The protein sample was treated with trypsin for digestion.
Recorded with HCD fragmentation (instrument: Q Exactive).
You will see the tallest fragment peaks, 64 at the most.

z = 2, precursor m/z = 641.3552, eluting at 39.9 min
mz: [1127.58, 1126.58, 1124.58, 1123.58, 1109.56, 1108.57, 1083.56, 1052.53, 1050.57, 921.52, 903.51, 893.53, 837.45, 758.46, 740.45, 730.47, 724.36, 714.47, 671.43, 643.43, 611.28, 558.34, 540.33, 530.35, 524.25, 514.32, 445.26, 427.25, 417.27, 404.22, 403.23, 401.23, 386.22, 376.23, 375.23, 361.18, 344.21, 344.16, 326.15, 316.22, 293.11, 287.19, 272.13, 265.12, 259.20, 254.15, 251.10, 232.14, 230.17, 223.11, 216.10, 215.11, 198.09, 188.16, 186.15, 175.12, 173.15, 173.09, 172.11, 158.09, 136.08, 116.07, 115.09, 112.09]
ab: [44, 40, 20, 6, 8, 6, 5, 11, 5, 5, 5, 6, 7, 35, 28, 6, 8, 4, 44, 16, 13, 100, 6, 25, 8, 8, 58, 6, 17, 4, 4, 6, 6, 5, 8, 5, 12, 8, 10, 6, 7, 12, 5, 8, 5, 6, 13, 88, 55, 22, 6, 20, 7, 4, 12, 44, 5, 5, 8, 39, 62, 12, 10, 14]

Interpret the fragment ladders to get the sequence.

The precursor at m/z 641.3552, charge 2+, has a neutral mass of 1280.696 Da.

y ladder, starting at 19.018 for water plus a proton, read from the C-terminus:
y1 175.12: +156.10 = R
y2 232.14: +57.02 = G
y3 361.18: +129.04 = E
y4 524.25: +163.07 = Y
y5 611.28: +87.03 = S
y6 724.36: +113.08 = L/I
y7 837.45: +113.09 = L/I
MH+ exceeds the last y ion by 444.25, corresponding to a gap, perhaps N + T, or Q + S, after taking off the terminal +229.16

Start at 1.007 (a proton) and follow the b series from the N-terminus:
b1 287.19: +286.18 = G with the terminal +229.16
b2 344.21: +57.02 = G
b3 445.26: +101.05 = T
b4 558.34: +113.08 = L/I
b5 671.43: +113.09 = L/I
b6 758.46: +87.03 = S
b7 921.52: +163.06 = Y
b8 1050.57: +129.05 = E
What remains between the final b ion and the whole peptide (MH+, less water)? 213.12 = a gap, perhaps G + R, or N + V

For the matched peptide, (tmt)-GGTLISYEGR, the calculated mass is 1280.693 Da. The mass differences alone cannot distinguish L from I.

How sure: confident
Assignments:
  175.12 y1
  232.14 y2
  361.18 y3
  524.25 y4
  611.28 y5
  724.36 y6
  837.45 y7
  287.19 b1
  344.21 b2
  445.26 b3
  558.34 b4
  671.43 b5
  758.46 b6
  921.52 b7
  1050.57 b8
  158.09 y1-NH3
  215.11 y2-NH3
  344.16 y3-NH3
  427.25 b3-H2O
  540.33 b4-H2O
  740.45 b6-H2O
  903.51 b7-H2O
  259.20 a1
  316.22 a2
  417.27 a3
  530.35 a4
  643.43 a5
  730.47 a6
  893.53 a7
  223.11 internal-SY-CO
  251.10 internal-SY
  265.12 internal-YE-CO
  293.11 internal-YE
  112.09 immonium R-NH3
  136.08 immonium Y
  230.17 tag ion